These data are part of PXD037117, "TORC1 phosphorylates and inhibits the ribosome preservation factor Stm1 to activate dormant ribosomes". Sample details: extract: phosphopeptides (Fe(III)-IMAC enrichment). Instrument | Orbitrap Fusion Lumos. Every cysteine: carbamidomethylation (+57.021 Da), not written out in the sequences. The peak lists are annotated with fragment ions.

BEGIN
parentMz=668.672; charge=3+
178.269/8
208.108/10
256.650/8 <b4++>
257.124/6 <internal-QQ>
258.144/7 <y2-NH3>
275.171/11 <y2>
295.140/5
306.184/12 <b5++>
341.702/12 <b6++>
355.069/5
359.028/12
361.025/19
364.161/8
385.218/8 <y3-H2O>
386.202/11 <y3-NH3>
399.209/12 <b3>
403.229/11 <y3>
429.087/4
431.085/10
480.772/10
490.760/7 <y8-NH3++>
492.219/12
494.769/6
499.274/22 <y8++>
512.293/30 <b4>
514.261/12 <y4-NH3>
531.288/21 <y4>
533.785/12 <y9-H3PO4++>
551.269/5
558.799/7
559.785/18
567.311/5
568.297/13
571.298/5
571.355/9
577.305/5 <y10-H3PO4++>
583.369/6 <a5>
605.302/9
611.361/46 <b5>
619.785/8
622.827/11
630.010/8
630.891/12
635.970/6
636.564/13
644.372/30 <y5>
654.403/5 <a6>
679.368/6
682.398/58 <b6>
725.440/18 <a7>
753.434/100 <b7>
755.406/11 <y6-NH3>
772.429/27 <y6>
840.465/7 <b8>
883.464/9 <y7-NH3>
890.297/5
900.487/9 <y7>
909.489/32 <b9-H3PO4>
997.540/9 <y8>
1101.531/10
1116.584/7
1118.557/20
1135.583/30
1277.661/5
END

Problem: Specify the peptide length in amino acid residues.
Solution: Residue count: 17.

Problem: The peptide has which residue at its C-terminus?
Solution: K = lysine.

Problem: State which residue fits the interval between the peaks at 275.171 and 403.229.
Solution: Gap: 128.058 | Match: glutamine (Q) | Residue mass: 128.059

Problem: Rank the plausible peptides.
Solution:
* RNQLVAASS[Phospho]PQQLQQQK - 0.98